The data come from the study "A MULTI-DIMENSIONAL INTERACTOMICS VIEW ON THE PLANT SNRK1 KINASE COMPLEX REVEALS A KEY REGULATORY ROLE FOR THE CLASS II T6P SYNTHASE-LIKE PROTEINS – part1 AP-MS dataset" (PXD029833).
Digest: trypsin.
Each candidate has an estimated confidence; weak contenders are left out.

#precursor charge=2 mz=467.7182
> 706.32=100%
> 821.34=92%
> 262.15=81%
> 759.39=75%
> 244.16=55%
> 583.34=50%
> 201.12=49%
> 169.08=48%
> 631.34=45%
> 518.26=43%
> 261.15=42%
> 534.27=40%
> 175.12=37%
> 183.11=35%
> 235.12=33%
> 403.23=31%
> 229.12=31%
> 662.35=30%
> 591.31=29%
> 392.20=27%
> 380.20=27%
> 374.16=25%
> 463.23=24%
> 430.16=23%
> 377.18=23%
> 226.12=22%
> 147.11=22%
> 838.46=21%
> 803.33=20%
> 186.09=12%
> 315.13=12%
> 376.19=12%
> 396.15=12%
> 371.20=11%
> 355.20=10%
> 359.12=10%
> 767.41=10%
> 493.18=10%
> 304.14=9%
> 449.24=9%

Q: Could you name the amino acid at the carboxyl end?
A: Lysine, K.

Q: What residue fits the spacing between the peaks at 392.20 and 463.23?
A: Spacing 71.03 -> alanine (A), residue mass 71.04.

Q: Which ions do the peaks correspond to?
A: {"706.32": "y7+", "821.34": "y8+", "201.12": "a2+", "261.15": "y2+", "534.27": "y5+", "229.12": "b2+", "392.20": "y3+", "463.23": "y4+", "147.11": "y1+", "803.33": "y8-H2O+", "315.13": "int. GDAA", "359.12": "int. DGDA"}

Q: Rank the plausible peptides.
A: LDGDAAMNK - very strong

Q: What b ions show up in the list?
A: b2.

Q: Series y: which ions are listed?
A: y1, y2, y3, y4, y5, y7 and y8.

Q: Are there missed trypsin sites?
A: Zero missed sites.